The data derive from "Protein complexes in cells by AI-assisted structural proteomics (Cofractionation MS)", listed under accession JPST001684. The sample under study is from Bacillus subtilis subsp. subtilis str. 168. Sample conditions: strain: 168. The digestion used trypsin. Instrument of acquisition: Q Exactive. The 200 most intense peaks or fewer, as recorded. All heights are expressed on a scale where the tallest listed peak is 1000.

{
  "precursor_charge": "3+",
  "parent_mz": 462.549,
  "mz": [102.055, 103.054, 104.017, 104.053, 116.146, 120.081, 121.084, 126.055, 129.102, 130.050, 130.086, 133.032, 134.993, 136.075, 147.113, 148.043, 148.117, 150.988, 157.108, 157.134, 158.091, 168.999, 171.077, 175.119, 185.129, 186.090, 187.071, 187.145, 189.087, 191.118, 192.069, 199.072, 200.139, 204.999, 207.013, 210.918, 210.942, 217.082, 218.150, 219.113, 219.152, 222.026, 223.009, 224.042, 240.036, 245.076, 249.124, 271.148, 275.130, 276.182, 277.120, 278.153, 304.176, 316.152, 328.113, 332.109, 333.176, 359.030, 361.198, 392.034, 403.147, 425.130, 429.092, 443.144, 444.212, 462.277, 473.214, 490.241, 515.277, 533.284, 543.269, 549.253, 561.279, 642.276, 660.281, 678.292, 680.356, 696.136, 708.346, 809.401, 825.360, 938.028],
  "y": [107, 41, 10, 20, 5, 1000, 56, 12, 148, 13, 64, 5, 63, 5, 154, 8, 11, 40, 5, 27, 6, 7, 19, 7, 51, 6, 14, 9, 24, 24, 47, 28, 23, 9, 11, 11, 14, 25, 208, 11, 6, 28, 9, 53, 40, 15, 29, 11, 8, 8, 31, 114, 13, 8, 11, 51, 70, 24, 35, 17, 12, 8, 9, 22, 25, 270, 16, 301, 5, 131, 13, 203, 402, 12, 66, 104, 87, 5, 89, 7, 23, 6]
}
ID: RFGEAFESEDAK
Match probability: 99%
PTMs: none
Calculated mass: 1384.6259 Da
Backbone bonds with an ion: 9 of 11
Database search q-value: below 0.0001
From protein: Probable enoyl-CoA hydratase (fadB, P94549)
Neutral mass: 1384.625 Da
Order taken from the database: R1-F2, S8-E9
Peak annotations: 120.081 is immonium F, 561.279 is b5+, 490.241 is b4+, 218.150 is y2+, 549.253 is y5+, 147.113 is y1+, 129.102 is y1-H2O+, 533.284 is a5+, 102.055 is immonium E, 678.292 is y6+, 708.346 is b6+, 680.356 is a6+, 333.176 is y3+, 660.281 is y6-H2O+, 130.086 is y1-NH3+, 121.084 is immonium F isotope, 332.109 is int SED, 361.198 is b3+, 277.120 is int FE, 249.124 is int FE-CO, 199.072 is int ES-H2O, 444.212 is y4-H2O+, 217.082 is int ES, 191.118 is int AF-CO, 189.087 is int ES-CO, 200.139 is y2-H2O+, 825.360 is y7+, 473.214 is b4-NH3+, 245.076 is int ED, 187.071 is int GE, 543.269 is b5-H2O+, 304.176 is b2+, 403.147 is int SEDA, 219.113 is int AF, 148.117 is y1+ isotope, 276.182 is a2+, 275.130 is y5++, 316.152 is y3-NH3+, 219.152 is y2+ isotope